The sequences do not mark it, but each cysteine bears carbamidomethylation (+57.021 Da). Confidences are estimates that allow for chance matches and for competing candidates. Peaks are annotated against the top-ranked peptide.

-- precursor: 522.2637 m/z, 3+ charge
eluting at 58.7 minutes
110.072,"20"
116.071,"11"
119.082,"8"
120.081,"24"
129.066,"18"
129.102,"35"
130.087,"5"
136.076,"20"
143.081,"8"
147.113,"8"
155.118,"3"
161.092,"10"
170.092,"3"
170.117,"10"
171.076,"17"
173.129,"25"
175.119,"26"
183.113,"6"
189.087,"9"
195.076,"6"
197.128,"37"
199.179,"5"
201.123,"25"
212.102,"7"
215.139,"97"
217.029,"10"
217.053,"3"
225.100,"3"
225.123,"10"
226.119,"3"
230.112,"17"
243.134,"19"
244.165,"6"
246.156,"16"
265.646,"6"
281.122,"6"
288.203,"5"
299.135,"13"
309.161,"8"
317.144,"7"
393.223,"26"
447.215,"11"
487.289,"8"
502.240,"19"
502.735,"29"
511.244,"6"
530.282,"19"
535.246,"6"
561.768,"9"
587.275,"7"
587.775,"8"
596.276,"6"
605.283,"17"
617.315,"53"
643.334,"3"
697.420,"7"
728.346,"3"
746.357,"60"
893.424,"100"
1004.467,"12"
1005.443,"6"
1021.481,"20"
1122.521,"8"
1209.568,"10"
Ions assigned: 893.424 [y7]; 215.139 [a2]; 746.357 [y6]; 617.315 [y5]; 502.735 [y8-NH3^2]; 393.223 [y3]; 175.119 [y1]; 173.129 [internal IS-CO]; 201.123 [internal IS]; 120.081 [imm F]; 1021.481 [y8]; 110.072 [imm H]; 502.240 [y8-H2O^2]; 243.134 [b2]; 530.282 [y4]; 171.076 [internal ST-H2O]; 230.112 [internal TQ]; 605.283 [y10^2]; 246.156 [y2]; 299.135 [internal STQ-H2O]; 447.215 [y7^2]; 225.123 [b2-H2O]; 161.092 [internal ST-CO]; 1209.568 [y10]; 189.087 [internal ST]; 561.768 [y9^2]; 1122.521 [y9]; 309.161 [y5^2]; 212.102 [internal TQ-H2O]; 317.144 [internal STQ]; 511.244 [y8^2]; 265.646 [y4^2]; 183.113 [internal IS-H2O]; 596.276 [y10-H2O^2]; 728.346 [y6-H2O]
Interpretation: EIISTQFESHFAR - 0.99
Mods: none
Molecular formula: C70H105N19O22
Calculated mass: 1563.7682 Da
Precursor mass error: +0.7 ppm
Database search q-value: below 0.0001
Protein: Aminopeptidase (IGS65_002615, A0AAX1K4D9)
Position in protein: 114-126
Species: Streptococcus mutans
Observed mass: 1563.769 Da
Order not fixed by the main ion series: E1-I2

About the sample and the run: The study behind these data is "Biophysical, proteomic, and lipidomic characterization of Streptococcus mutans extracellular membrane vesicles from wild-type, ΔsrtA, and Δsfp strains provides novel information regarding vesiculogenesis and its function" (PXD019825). organism=Streptococcus mutans serotype C. The sample: material: cytoplasmic membrane; medium: Terleckyj defined medium; genotype: srtA deletion. The digest was prepared with trypsin. Instrument = Q Exactive HF.